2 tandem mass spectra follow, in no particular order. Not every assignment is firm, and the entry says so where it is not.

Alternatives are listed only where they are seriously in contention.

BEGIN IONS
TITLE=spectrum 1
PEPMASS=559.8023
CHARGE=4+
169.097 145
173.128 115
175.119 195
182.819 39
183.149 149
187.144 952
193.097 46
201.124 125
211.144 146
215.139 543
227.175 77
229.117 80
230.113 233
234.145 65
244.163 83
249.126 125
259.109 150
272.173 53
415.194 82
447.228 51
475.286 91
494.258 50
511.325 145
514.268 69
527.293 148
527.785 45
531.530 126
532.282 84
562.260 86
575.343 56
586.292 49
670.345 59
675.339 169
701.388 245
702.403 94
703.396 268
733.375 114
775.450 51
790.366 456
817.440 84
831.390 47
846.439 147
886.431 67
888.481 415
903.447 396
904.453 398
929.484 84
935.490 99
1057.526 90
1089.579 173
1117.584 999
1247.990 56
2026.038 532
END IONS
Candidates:
* IPPAYTKTFQGPPHGIQVER: 0.90
Modifications: none
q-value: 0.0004
Fragment ions: y(18) 2026.038 | y(6) 701.388 | y(1) 175.119 | y(10) 1089.579 | a(2) 183.149 | b(2) 211.144 | y(19)++++ 531.530 | y(13)++ 733.375 | y(8) 935.490 | y(16)++ 929.484 | y(4)-NH3 514.268

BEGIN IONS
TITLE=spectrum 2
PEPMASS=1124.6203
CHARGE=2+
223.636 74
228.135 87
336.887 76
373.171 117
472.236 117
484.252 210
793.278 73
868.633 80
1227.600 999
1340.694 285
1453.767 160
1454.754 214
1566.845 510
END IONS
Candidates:
* GALNVGAVLILPEGFELAPPDR: 0.60
Fragment ions: y(11) 1227.600 | y(14) 1566.845 | y(12) 1340.694 | y(4) 484.252 | y(13) 1453.767 | int. LN 228.135

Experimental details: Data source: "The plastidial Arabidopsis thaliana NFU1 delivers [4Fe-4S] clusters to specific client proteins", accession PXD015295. Sample source (organism): Arabidopsis thaliana. Conditions of this sample: material: seedlings; time: 14 days; extract: anti-GFP co-immunoprecipitate. Enzyme: trypsin. Analysis was carried out on Q Exactive. Fragment m/z values are singly charged equivalents where a charge could be assigned, and as recorded otherwise.